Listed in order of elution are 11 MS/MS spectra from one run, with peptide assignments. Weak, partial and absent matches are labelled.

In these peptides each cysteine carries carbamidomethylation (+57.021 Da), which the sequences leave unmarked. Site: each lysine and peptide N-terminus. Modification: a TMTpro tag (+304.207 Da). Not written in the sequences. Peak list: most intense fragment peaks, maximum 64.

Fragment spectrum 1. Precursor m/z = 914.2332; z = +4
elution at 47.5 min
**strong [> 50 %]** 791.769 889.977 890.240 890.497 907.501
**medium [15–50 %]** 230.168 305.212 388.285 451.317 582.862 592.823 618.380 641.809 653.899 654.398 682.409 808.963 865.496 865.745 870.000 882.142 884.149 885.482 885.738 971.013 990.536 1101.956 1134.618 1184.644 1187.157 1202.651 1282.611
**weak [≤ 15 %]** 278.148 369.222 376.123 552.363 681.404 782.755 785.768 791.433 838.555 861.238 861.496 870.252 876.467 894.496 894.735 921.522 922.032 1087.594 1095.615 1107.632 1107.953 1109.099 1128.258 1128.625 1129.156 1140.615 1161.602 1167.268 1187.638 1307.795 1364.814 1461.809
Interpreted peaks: intact tag (305.212) | internal PPT[+79.9663] (376.123) | y1 (451.317) | y2 (552.363) | b5(2+) (582.862) | y8-H3PO4(2+) (592.823) | b6(2+) (618.380) | y8(2+) (641.809) | b7(2+) (653.899) | b7(2+) isotope (654.398) | y3 (681.404) | b8(2+) (682.409) | b14(3+) (791.433) | b11-H3PO4(2+) (808.963) | b2 (838.555) | y5 (907.501) | b13-H3PO4(2+) (921.522) | b13-H3PO4(2+) isotope (922.032) | y6-H3PO4 (990.536) | y7-H3PO4 (1087.594) | y8-H3PO4 (1184.644) | y8 (1282.611)
Possible identities:
  TKPTQAAGPSS[+79.9663]PQKPPT[+79.9663]PEETK: highly likely
  TKPTQAAGPS[+79.9663]SPQKPPT[+79.9663]PEETK: less likely
Molecular formula: C130[13C]28H263N31[15N]8O53P2
Explained intensity: 37%
Taxon: Homo sapiens

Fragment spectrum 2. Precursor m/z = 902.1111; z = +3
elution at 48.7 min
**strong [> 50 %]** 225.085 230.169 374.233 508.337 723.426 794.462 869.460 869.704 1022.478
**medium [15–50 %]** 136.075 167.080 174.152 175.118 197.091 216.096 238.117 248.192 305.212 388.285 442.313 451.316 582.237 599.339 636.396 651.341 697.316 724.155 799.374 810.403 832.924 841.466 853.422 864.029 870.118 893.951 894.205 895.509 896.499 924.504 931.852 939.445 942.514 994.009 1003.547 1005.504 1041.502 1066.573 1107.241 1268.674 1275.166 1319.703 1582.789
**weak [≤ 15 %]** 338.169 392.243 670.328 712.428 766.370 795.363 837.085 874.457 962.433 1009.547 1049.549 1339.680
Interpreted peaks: internal SQ (216.096) | intact tag (305.212) | y1 (451.316) | y2 (508.337) | b4-H3PO4 (599.339) | y3 (636.396) | b4 (697.316) | b5-H3PO4 (712.428) | y4 (723.426) | y5 (794.462) | b5 (810.403) | y15(2+) (832.924) | b6-H3PO4 (841.466) | precursor-H3PO4(3+) (869.460) | y6 (895.509) | b6 (939.445) | b7-H3PO4 (942.514) | y7 (1009.547) | b7-H2O (1022.478) | y8-NH3 (1049.549) | y8 (1066.573) | b11-H3PO4 (1268.674)
Possible identities:
  S[+79.9663]PGALETPSAAGSQGNTASQGK: almost certain
Molecular formula: C97[13C]14H185N28[15N]4O43P
Explained intensity: 44%
Taxon: Homo sapiens

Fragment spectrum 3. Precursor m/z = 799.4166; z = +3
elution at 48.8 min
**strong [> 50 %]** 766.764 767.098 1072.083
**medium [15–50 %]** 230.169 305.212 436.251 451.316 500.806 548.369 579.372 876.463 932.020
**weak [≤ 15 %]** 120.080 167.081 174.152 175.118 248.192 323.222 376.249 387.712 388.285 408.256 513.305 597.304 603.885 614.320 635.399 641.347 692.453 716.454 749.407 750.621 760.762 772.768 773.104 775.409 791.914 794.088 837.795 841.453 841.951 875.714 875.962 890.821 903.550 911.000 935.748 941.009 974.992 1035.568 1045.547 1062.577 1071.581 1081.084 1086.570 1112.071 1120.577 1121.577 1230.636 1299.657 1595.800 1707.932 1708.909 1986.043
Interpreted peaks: intact tag (305.212) | a1 (408.256) | b1 (436.251) | y1 (451.316) | y2 (548.369) | y4-H3PO4 (716.454) | precursor-H3PO4(3+) (766.764) | precursor-H3PO4(3+) isotope (767.098) | b9(2+) (791.914) | b10(2+) (841.453) | b10(2+) isotope (841.951) | b11-H3PO4(2+) (875.962) | b11-H3PO4(2+) isotope (876.463) | y12-H3PO4(2+) (932.020)
Possible identities:
  MPSSENEKAVS[+79.9663]PK: highly likely
Molecular formula: C82[13C]21H174N19[15N]6O34PS
Explained intensity: 47%
Taxon: Homo sapiens

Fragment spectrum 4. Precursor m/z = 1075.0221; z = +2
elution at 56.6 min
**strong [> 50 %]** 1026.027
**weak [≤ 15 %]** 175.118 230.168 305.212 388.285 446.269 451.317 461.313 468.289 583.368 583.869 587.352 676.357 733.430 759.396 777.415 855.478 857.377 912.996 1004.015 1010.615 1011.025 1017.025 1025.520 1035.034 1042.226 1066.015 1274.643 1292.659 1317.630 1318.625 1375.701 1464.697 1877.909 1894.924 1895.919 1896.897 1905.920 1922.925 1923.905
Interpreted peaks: y1 (175.118) | intact tag (305.212) | y4 (446.269) | b1 (461.313) | b3-H3PO4 (587.352) | y6 (676.357) | b5-H3PO4 (759.396) | b5 (857.377) | precursor-H3PO4(2+) (1026.027) | precursor-H2O(2+) (1066.015) | y12-H2O (1274.643) | y12 (1292.659) | b11-H3PO4 (1375.701) | y14 (1464.697)
Possible identities:
  RGS[+79.9663]GDTSISIDTEASIR: highly likely
Molecular formula: C78[13C]7H147N24[15N]2O36P
Explained intensity: 62%

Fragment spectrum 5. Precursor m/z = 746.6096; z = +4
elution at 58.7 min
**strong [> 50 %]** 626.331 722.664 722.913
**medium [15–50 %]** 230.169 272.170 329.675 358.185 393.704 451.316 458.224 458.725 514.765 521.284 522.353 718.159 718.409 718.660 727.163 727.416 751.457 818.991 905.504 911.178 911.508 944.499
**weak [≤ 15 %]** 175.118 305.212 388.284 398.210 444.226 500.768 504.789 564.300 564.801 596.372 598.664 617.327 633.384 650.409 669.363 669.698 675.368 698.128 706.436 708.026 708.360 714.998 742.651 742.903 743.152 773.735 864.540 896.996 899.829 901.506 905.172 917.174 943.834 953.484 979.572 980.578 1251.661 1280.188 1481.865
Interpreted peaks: y1 (175.118) | y2 (272.170) | intact tag (305.212) | b3(2+) (329.675) | b4(2+) (358.185) | b5(2+) (393.704) | b6(2+) (458.224) | b6(2+) isotope (458.725) | b7(2+) (514.765) | b2 (521.284) | b8(2+) (564.300) | b8(2+) isotope (564.801) | b11(2+) (905.504)
Possible identities:
  TDHGAEIVYKSPVVS[+79.9663]GDTS[+79.9663]PR: about even
  TDHGAEIVYKSPVVSGDT[+79.9663]S[+79.9663]PR: less likely
  TDHGAEIVYKSPVVS[+79.9663]GDT[+79.9663]SPR: less likely
  TDHGAEIVYKS[+79.9663]PVVS[+79.9663]GDTSPR: less likely

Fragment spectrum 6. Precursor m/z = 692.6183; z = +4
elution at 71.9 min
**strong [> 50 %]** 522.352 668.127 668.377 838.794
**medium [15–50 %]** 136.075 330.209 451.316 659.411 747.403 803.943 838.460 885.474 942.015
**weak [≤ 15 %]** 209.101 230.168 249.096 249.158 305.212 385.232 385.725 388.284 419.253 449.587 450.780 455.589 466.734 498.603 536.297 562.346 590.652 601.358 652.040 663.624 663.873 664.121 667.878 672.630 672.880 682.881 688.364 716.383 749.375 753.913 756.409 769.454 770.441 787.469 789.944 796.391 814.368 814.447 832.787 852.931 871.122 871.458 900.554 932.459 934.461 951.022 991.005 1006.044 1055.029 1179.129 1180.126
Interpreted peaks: imm Y (136.075) | internal HA (209.101) | intact tag (305.212) | y3(2+) (330.209) | y4-NH3(2+) (385.725) | b1 (419.253) | y5(2+) (450.780) | y1 (451.316) | y2 (522.352) | internal EK (562.346) | b3-H3PO4 (601.358) | y11(3+) (652.040) | y3 (659.411) | precursor-H3PO4(4+) (668.127) | precursor-H3PO4(4+) isotope (668.377) | b7-H3PO4(2+) (682.881) | precursor-NH3(4+) (688.364) | b4-H3PO4 (716.383) | b8-H3PO4(2+) (747.403) | b13(3+) (749.375) | y4-H2O (769.454) | y4-NH3 (770.441) | y4 (787.469) | b8(2+) (796.391) | b9-H3PO4(2+) (803.943) | b9(2+) (852.931) | b10-H3PO4(2+) (885.474) | y5 (900.554) | b6-H3PO4 (932.459) | b10(2+) (934.461) | b11-H3PO4(2+) (942.015) | b11(2+) (991.005) | b12-H3PO4(2+) (1006.044) | b12(2+) (1055.029)
Possible identities:
  NLS[+79.9663]DSEKELYIQHAK: more likely than not
  NLSDS[+79.9663]EKELYIQHAK: less likely
Taxon: Homo sapiens

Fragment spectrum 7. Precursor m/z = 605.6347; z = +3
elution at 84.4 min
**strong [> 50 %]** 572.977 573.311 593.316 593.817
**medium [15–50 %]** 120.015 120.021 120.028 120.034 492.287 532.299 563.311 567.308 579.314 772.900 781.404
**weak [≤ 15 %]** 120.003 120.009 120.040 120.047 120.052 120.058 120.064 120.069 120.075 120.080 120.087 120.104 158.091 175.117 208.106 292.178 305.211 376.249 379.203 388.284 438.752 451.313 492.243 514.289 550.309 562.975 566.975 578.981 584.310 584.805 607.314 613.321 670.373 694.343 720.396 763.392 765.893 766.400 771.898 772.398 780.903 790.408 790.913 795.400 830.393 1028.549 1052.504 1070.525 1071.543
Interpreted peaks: imm F (120.080) | y1-NH3 (158.091) | y1 (175.117) | intact tag (305.211) | b1 (376.249) | y3 (379.203) | y7(2+) (438.752) | y4 (492.287) | b3-H3PO4 (532.299) | precursor-H3PO4(3+) (572.977) | precursor-H3PO4(3+) isotope (573.311) | y10-H2O(2+) (584.310) | y10-NH3(2+) (584.805) | y10(2+) (593.316) | y10(2+) isotope (593.817) | y5 (607.314) | b9-H3PO4(2+) (613.321) | internal PPDRID (694.343) | y6 (720.396) | y9-NH3 (1071.543)
Possible identities:
  ASS[+79.9663]PPDRIDIFGR: highly likely
  AS[+79.9663]SPPDRIDIFGR: less likely
Molecular formula: C70[13C]7H125N20[15N]2O26P
Explained intensity: 50%
Taxon: Homo sapiens

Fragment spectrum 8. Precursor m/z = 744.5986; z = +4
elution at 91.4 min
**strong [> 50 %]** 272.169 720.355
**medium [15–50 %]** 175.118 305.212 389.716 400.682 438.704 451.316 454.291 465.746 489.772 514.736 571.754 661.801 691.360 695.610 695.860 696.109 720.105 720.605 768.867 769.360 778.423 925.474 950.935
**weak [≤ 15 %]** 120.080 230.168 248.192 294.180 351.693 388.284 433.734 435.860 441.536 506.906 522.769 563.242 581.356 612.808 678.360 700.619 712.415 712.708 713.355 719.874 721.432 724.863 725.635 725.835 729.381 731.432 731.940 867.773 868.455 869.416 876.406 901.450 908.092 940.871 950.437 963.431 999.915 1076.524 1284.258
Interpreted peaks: y1 (175.118) | y2 (272.169) | b3-H3PO4(2+) (294.180) | intact tag (305.212) | b4-H3PO4(2+) (351.693) | y7-H3PO4(2+) (389.716) | b4(2+) (400.682) | y7(2+) (438.704) | y11(3+) (441.536) | b6-H3PO4(2+) (465.746) | y9-H3PO4(2+) (489.772) | b6(2+) (514.736) | b7-H3PO4(2+) (522.769) | b7-NH3(2+) (563.242) | b7(2+) (571.754) | y11-H3PO4(2+) (612.808) | y11(2+) (661.801) | b10-H3PO4(2+) (678.360) | precursor-H3PO4(4+) (720.105) | precursor-H3PO4(4+) isotope (720.355) | precursor-H3PO4(4+) 2nd isotope (720.605) | b11-H2O(2+) (768.867) | b11-NH3(2+) (769.360) | y7-H3PO4 (778.423) | y16-H3PO4(2+) (868.455) | y7 (876.406) | b14-H3PO4(2+) (901.450) | y17-H3PO4(2+) (925.474) | b14(2+) (950.437) | b14(2+) isotope (950.935) | y8 (963.431) | y9 (1076.524)
Possible identities:
  RGS[+79.9663]DIDNPTLTVMDISPPSRS[+79.9663]PR: highly likely
  RGS[+79.9663]DIDNPTLTVMDISPPS[+79.9663]RSPR: less likely
Molecular formula: C112[13C]7H202N34[15N]2O46P2S
Explained intensity: 65%

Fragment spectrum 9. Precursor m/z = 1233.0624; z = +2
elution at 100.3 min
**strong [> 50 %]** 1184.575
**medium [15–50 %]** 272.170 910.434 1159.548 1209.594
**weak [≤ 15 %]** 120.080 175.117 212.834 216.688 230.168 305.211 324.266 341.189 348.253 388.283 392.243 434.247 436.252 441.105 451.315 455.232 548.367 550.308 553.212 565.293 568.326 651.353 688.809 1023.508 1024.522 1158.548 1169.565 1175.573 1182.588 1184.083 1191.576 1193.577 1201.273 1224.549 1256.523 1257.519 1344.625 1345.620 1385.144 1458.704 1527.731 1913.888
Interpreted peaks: y1 (175.117) | y2 (272.170) | intact tag (305.211) | y3-H3PO4 (341.189) | b1 (392.243) | y4-H3PO4 (455.232) | b3 (550.308) | y4 (553.212) | b4 (651.353) | b7 (910.434) | b8 (1023.508) | y11-H3PO4 (1158.548) | y11-H3PO4 isotope (1159.548) | precursor-H3PO4(2+) (1184.083) | b9-H2O (1191.576) | b9 (1209.594) | precursor-NH3(2+) (1224.549) | y11 (1256.523) | y11 isotope (1257.519) | y12-H3PO4 (1344.625) | y12-H3PO4 isotope (1345.620)
Possible identities:
  SSATSGDIWPGLSAYDNS[+79.9663]PR: almost certain
Molecular formula: C97[13C]7H159N26[15N]2O39P
Explained intensity: 46%

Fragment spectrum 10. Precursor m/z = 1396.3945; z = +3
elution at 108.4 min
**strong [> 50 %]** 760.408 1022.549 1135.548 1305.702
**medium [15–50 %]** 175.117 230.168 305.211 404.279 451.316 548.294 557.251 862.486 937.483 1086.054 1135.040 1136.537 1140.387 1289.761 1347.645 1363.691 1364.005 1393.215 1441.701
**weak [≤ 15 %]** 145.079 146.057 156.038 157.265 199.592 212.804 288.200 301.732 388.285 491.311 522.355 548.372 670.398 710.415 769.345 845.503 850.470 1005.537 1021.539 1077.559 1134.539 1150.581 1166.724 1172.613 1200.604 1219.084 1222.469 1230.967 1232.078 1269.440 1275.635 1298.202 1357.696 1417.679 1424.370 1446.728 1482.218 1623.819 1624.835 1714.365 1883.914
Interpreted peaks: intact tag (305.211) | b1 (404.279) | y1 (451.316) | b2 (491.311) | y2 (522.355) | y4 (710.415) | b5 (760.408) | b13-H3PO4(2+) (937.483) | y7-NH3 (1005.537) | b15-H3PO4(2+) (1021.539) | y7 (1022.549) | b16(2+) (1134.539) | b18-NH3(2+) (1219.084) | b19-NH3(2+) (1275.635) | b7 (1289.761) | y10 (1305.702) | b22(2+) (1441.701) | y27(2+) (1714.365) | y31-NH3(2+) (1883.914)
Possible identities:
  VSGPDPKPGSNCS[+79.9663]PAQSVLSEVPSVPTNGMAK: more likely than not
  VSGPDPKPGS[+79.9663]NCSPAQSVLSEVPSVPTNGMAK: less likely
Taxon: Homo sapiens

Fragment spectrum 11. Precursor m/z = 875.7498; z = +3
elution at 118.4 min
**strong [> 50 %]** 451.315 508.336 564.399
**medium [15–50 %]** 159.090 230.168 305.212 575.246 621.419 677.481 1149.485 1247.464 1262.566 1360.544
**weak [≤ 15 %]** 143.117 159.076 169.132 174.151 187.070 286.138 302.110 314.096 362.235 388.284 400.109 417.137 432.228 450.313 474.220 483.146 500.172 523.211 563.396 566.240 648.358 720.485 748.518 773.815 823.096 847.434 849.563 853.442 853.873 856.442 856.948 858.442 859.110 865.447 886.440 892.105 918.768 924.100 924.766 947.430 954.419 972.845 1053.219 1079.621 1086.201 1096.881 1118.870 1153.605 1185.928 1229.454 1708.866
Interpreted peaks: internal TG (159.076) | imm W (159.090) | internal WD (302.110) | intact tag (305.212) | b1 (362.235) | internal WDD (417.137) | y1 (451.315) | y2 (564.399) | b4 (648.358) | y3 (677.481) | y4 (748.518) | y5 (849.563) | b7-H3PO4 (947.430) | y7 (1079.621) | b9-H3PO4 (1149.485) | b9-H2O (1229.454) | b9 (1247.464) | b10-H3PO4 (1262.566) | b10 (1360.544)
Possible identities:
  GTGQS[+79.9663]DDSDIWDDTALIK: almost certain
Molecular formula: C97[13C]14H176N23[15N]4O43P
Explained intensity: 50%
Taxon: Homo sapiens

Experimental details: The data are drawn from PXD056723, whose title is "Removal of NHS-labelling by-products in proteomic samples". The study's record names Homo sapiens and Bos taurus. The sample: strain: Expi293; material: cell line tryptic peptides; treatment: pooled quench conditions; extract: phosphopeptide enriched (Zr IMAC); pooled channels: Tris, hydroxylamine, methylamine quench. Digestion of the proteins employed trypsin. Instrument: Orbitrap Ascend (fragmentation by HCD).